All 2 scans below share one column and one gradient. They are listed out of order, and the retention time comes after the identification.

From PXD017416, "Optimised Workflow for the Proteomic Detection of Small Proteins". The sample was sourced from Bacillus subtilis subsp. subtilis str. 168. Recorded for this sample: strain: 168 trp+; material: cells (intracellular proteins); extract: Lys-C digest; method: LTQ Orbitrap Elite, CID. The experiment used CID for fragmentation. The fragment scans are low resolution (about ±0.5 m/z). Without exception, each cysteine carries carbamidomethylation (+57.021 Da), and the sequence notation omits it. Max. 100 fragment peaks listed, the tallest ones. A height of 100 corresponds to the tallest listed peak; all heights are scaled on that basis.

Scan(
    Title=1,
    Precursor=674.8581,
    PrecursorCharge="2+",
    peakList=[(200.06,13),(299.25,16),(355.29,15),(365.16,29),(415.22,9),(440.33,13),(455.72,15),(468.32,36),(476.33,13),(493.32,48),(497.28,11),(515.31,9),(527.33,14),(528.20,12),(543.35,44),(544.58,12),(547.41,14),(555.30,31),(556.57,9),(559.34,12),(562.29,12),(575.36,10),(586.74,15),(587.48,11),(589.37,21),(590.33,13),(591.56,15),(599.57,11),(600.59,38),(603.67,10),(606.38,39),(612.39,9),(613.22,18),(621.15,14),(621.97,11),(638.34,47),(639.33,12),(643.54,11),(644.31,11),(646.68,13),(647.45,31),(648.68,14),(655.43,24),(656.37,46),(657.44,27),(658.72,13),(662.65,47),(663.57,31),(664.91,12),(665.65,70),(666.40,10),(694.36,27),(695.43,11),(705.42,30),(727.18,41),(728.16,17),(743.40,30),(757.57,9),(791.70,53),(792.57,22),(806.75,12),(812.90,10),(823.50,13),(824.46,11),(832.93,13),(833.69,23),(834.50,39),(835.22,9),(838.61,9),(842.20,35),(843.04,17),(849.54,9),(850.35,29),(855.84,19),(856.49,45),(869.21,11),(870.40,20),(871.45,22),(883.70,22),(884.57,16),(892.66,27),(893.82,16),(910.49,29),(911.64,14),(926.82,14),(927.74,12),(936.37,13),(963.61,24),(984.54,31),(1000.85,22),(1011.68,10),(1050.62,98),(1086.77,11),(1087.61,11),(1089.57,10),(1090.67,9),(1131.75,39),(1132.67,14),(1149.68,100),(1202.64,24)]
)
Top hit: AQVSEEVLQFAK [0.99]
Peak assignments: 200.06 [b2], 299.25 [b3], 365.16 [y3], 476.33 [y4-NH3], 493.32 [y4], 497.28 [b5-H2O], 515.31 [b5], 575.36 [y10++], 589.37 [y5-NH3], 606.38 [y5], 665.65 [precursor-H2O++], 705.42 [y6], 743.40 [b7], 834.50 [y7], 856.49 [b8], 963.61 [y8], 984.54 [b9], 1050.62 [y9], 1131.75 [b10], 1149.68 [y10], 1202.64 [b11]
RT (min): 37.1

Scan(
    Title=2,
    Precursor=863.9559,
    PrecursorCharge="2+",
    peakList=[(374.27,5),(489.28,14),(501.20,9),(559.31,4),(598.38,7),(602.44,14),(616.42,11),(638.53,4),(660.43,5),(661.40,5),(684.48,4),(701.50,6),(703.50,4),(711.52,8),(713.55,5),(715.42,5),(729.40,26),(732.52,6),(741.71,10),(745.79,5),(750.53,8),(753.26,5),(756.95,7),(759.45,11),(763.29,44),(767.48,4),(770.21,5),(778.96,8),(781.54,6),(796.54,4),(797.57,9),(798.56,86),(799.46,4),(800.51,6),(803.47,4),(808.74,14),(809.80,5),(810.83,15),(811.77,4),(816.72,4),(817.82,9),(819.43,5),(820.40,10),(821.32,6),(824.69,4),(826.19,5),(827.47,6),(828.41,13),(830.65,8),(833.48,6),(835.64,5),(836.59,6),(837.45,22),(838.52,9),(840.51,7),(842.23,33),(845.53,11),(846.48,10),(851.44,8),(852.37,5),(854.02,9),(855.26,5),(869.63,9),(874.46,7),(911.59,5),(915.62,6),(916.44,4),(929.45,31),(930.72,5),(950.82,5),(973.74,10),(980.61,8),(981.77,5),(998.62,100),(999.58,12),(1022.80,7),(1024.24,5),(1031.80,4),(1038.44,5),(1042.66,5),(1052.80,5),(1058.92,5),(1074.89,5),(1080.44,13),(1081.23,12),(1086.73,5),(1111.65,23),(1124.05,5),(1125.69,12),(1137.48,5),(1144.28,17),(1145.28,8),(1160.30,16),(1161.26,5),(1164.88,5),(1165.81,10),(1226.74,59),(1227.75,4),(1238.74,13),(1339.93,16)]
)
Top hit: AVGCIDIEAPVIDNLK [0.99]
Peak assignments: 374.27 [y3], 489.28 [y4], 501.20 [b5], 598.38 [b6-H2O], 602.44 [y5], 616.42 [b6], 684.48 [y6-NH3], 711.52 [b7-H2O], 729.40 [b7], 781.54 [y7-NH3], 798.56 [y7], 799.46 [y7 iso1], 840.51 [b8-H2O], 869.63 [y8], 911.59 [b9-H2O], 929.45 [b9], 980.61 [y9-H2O], 981.77 [y9-H2O iso1], 998.62 [y9], 999.58 [y9 iso1], 1111.65 [y10], 1125.69 [b11], 1226.74 [y11], 1227.75 [y11 iso1], 1238.74 [b12], 1339.93 [y12]
RT (min): 49.3